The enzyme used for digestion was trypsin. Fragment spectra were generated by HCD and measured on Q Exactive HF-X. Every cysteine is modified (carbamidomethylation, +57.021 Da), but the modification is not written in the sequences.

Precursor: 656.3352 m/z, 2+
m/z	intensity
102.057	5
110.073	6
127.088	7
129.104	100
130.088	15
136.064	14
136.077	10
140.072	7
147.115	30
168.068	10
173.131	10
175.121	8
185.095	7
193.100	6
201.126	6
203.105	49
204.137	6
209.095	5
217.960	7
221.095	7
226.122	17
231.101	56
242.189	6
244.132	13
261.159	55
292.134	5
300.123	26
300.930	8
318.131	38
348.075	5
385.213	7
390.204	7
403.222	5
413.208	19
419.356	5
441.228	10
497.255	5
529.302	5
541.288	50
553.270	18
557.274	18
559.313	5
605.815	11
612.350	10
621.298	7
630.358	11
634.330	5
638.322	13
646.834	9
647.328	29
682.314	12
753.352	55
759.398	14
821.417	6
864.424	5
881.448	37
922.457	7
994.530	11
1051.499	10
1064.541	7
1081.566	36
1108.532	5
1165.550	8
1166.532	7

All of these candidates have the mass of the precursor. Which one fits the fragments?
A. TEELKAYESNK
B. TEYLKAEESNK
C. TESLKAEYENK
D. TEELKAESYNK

C, TESLKAEYENK.

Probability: 99%
Interpreted peaks:
| m/z | ion |
|---|---|
| 129.104 | y1-H2O+ |
| 231.101 | b2+ |
| 261.159 | y2+ |
| 753.352 | y6+ |
| 541.288 | y9++ |
| 203.105 | a2+ |
| 318.131 | b3+ |
| 881.448 | y7+ |
| 1081.566 | y9+ |
| 147.115 | y1+ |
| 647.328 | prec-H2O++ |
| 300.123 | b3-H2O+ |
| 413.208 | b4-H2O+ |
| 553.270 | y4+ |
| 130.088 | y1-NH3+ |
| 759.398 | b7+ |
| 244.132 | y2-NH3+ |
| 682.314 | y5+ |
| 630.358 | b6+ |
| 994.530 | y8+ |
| 605.815 | y10++ |
| 441.228 | y7++ |
| 612.350 | b6-H2O+ |
| 1051.499 | b9+ |
| 173.131 | internal-SL-CO |
| 136.077 | Imm-Y |
| 1165.550 | b10+ |
| 922.457 | b8+ |
| 390.204 | y3+ |
| 1064.541 | y9-NH3+ |
| 201.126 | internal-SL |
| 242.189 | internal-LK |
| 102.057 | Imm-E |
| 864.424 | y7-NH3+ |
| 559.313 | b5+ |